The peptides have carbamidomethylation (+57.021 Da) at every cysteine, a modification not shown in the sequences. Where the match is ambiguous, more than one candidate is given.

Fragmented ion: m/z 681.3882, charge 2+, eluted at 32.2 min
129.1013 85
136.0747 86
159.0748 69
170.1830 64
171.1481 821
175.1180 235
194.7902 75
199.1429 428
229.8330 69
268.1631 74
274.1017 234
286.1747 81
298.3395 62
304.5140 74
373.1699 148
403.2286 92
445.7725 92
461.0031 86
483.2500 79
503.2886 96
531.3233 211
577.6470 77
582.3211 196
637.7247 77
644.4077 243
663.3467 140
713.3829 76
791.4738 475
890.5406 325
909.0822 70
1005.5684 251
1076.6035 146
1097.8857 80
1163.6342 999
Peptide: VVSADVFLKVER, confident, 99%
Modified residues: none; Precursor error: -7.0 ppm; Share of listed intensity explained: 81%; Protein: Sigma 54 modulation protein/ribosomal protein S30EA (Fjoh_1935, A5FIJ8); Protein positions: 34-45; Organism: Flavobacterium johnsoniae; Measured neutral mass: 1360.762 Da; Order taken from the database: V10-E11
Ions assigned:
129.1013 85 unknown
136.0747 86 unknown
159.0748 69 int SA
170.1830 64 unknown
171.1481 821 a2
175.1180 235 y1
194.7902 75 unknown
199.1429 428 b2
229.8330 69 unknown
268.1631 74 b3-H2O
274.1017 234 int SAD
286.1747 81 b3
298.3395 62 unknown
304.5140 74 unknown
373.1699 148 int VSAD
403.2286 92 y3
445.7725 92 y7^2
461.0031 86 unknown
483.2500 79 unknown
503.2886 96 y8^2
531.3233 211 y4
577.6470 77 unknown
582.3211 196 y10^2
637.7247 77 unknown
644.4077 243 y5
663.3467 140 unknown
713.3829 76 unknown
791.4738 475 y6
890.5406 325 y7
909.0822 70 unknown
1005.5684 251 y8
1076.6035 146 y9
1097.8857 80 unknown
1163.6342 999 y10

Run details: Derived from Flavobacterium johnsoniae UW101. Conditions of this sample: strain: UW101; material: soluble fraction; extract: SDS-PAGE gel bands, trypsin digest. The proteins were cleaved with trypsin. MS instrument: Orbitrap Fusion Lumos.